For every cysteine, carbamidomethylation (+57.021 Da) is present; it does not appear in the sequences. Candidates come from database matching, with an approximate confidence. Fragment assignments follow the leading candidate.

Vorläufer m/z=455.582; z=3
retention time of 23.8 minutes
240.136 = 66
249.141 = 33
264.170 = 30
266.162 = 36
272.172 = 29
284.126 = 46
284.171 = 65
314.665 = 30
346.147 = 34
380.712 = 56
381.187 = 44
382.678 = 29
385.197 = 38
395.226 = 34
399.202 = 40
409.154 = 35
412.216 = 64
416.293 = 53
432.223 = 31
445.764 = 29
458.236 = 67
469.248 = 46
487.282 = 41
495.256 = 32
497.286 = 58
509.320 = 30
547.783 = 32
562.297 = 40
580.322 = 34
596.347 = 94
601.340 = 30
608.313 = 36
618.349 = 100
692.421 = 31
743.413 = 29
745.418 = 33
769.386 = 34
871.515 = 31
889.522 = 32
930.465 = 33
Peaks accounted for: 284.171 [y2 +HK] | 497.286 [y4 +VN] | 249.141 [y4^2] | 596.347 [y5 +V] | 284.126 [b3 +PGE] | 412.216 [b4 +K] | 769.386 [b7 +PM(+15.99)I] | 385.197 [b7^2] | 266.162 [y2-H2O] | 381.187 [y3-NH3] | 889.522 [y8-CH4SO]
Likeliest peptide: PGEKPM(+15.99)IVVNHK (50%)
Measured neutral mass: 1363.724 Da

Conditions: In terms of species, the sample is from Arabidopsis thaliana. Recorded for this sample: extract: IgG bead affinity purification, in-gel tryptic digest. The digest was prepared with trypsin. For these measurements the instrument was maXis.